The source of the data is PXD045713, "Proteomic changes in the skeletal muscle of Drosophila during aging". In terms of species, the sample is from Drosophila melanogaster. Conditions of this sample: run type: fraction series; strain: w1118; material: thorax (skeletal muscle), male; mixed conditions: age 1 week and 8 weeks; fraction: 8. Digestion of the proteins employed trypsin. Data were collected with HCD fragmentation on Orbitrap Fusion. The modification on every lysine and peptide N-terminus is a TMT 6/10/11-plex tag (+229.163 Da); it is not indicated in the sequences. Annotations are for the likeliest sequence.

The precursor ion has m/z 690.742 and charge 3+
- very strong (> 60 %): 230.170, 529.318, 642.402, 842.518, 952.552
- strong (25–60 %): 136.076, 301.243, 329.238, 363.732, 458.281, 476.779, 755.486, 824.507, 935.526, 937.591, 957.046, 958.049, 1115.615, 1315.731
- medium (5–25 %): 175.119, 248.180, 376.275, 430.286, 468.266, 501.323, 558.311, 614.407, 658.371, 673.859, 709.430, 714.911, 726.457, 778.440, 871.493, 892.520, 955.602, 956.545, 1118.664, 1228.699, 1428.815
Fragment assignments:
175.119,y(1) +R
726.457,y(4) +GHK
363.732,y(4)(2+)
952.552,y(6) +PE
476.779,y(6)(2+)
1115.615,y(7) +Y
558.311,y(7)(2+)
1228.699,y(8) +I
1315.731,y(9) +S
658.371,y(9)(2+)
1428.815,y(10) +L
714.911,y(10)(2+)
871.493,y(13)(2+) +EAI
329.238,b(1) +V
458.281,b(2) +E
529.318,b(3) +A
642.402,b(4) +I
755.486,b(5) +L
842.518,b(6) +S
955.602,b(7) +I
1118.664,b(8) +Y
709.430,y(4)-NH3
935.526,y(6)-NH3
468.266,y(6)-NH3(2+)
824.507,b(6)-H2O
937.591,b(7)-H2O
301.243,a(1)
430.286,a(2)
501.323,a(3)
614.407,a(4)
778.440,internal PEGHK
136.076,Imm-Y
230.170,tag ion
ID: VEAILSIYPEGHKR - 99%
Mods: only the fixed ones | Molecular formula: C89[13C]8H158N22[15N]2O25 | Intensity explained: 90% | Bond coverage: 10 of 13 | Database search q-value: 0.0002 | Stretches of unproven order: P9-E10, G11-K13